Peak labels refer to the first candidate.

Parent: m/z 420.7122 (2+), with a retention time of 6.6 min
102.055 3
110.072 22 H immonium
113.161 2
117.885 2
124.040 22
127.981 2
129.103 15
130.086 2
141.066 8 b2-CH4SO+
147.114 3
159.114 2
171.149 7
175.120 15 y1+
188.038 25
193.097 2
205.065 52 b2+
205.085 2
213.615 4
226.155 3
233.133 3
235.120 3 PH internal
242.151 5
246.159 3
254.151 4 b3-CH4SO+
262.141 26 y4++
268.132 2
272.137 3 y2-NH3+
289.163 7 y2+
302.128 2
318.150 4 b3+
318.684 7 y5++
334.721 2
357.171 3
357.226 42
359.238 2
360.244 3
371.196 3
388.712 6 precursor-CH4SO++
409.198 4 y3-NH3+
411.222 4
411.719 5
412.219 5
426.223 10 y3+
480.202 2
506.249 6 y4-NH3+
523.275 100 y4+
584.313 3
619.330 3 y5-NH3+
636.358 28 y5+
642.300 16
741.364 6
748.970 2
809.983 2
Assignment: GM[Oxidation]LPHNR (99%)
Formula: C34H57N13O10S
Calculated monoisotopic mass: 839.4072 Da
Mass error: +3.1 ppm
Backbone bonds with an ion: 5 of 6
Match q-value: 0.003
Neutral mass: 839.410 Da
Peptide ends: one end was not made by the enzyme

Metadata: Material from Desulfofundulus sp. TPOSR was analysed. Sample conditions: strain: TPOSR (DSM 110707); genome: GCF_011393055.1; material: cells; treatment: lactate (20 mM) as electron donor; time: mid-exponential phase. The enzyme used for digestion was trypsin. Instrument: Orbitrap Exploris 480; fragmentation: HCD.